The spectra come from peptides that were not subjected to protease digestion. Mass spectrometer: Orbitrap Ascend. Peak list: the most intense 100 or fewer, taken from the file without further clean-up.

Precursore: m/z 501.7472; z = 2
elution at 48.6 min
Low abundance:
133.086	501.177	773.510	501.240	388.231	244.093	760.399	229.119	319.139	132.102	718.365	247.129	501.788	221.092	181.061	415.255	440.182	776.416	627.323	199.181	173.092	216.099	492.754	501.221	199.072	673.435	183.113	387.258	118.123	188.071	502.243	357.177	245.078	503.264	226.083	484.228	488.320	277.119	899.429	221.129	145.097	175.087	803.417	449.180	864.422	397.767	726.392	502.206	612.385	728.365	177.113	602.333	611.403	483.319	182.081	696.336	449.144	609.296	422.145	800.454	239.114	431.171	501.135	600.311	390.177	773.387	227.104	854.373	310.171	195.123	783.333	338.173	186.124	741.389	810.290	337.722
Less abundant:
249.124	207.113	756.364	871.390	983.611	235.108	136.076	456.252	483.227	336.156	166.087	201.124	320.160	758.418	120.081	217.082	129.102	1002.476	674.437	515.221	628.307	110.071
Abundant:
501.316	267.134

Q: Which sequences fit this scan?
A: DENRIQDL (near certain)

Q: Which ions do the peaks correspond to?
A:
132.102,y_1
217.082,a_2
229.119,y_2-H2O
245.078,b_2
247.129,y_2
357.177,y_3-H2O
515.221,b_4
600.311,a_5
628.307,b_5
728.365,a_6
741.389,y_6-NH3
756.364,b_6
758.418,y_6
854.373,b_7-NH3
871.390,b_7

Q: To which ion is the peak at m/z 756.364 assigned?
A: The identity of the m/z 756.364 peak is b_6: the first 6 residues (DENRIQ), charge 1+.

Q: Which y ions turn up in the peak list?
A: y1, y2 and y6.